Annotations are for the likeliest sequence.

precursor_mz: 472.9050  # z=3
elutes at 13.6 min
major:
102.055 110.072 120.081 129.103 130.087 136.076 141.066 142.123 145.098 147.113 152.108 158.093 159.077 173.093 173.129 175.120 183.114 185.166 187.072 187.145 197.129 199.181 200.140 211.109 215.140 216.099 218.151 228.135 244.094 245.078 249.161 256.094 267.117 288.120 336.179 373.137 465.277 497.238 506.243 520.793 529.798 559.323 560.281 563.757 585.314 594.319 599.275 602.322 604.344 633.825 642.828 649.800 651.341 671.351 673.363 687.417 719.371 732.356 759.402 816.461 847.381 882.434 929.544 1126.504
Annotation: 147.113: y1 +K, 173.093: b2 +AT, 129.103: y1-H2O, 130.087: y1-NH3, 847.381: b8-NH3, 145.098: a2, 102.055: immonium E, 136.076: immonium Y
Call: ATYLTQEGYDKK (50%); DQDAAKAQELEAK (10%); something else (40%)
Different peptides fit this precursor.
Observed mass: 1415.693 Da

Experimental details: Sample conditions: organism: mouse cecal microbiota; treatment: 100% U-13C glucose labelling; medium: deoxygenated M9 medium with 0.3 g/L sodium thioglycolate; setting: anaerobic incubation. Peptides were produced with trypsin as the protease. Fragmentation: HCD; instrument: Orbitrap Fusion Lumos.